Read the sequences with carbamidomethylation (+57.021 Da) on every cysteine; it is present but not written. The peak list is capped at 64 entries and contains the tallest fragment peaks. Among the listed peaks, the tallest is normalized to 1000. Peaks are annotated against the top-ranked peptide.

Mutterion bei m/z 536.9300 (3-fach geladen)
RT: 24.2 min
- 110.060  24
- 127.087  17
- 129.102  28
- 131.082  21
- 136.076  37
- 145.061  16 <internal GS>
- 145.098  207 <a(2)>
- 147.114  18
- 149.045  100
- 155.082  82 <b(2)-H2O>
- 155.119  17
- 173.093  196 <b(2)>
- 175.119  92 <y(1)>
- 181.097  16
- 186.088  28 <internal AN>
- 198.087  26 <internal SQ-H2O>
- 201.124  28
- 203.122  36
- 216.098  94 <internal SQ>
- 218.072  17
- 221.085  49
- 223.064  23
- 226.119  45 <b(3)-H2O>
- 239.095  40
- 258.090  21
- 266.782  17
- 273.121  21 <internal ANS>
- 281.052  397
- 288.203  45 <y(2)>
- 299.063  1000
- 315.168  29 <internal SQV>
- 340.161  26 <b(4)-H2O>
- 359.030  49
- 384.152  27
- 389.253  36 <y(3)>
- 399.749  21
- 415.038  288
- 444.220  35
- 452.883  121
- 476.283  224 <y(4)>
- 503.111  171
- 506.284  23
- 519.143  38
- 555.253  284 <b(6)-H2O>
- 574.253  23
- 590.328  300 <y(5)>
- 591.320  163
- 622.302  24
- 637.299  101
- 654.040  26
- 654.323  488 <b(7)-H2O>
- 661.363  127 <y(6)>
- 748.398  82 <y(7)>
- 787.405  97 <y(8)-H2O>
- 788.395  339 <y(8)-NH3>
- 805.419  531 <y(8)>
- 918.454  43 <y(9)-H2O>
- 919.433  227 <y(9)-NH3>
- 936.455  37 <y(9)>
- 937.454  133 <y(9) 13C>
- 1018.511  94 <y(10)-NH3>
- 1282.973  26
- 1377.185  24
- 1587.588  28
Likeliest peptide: ATANSQVMGSANSTLR as its M+1 isotope
Reliability: 55%
Other possibilities: ATANSQ(+0.98)VMGSANSTLR (25%); ATAN(+0.98)SQVMGSANSTLR (10%)
Protein's organism: Homo sapiens
Measured neutral mass: 1607.768 Da (M+1 peak)

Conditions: Species of origin: Homo sapiens. Proteins were digested with trypsin. Fragmentation: HCD.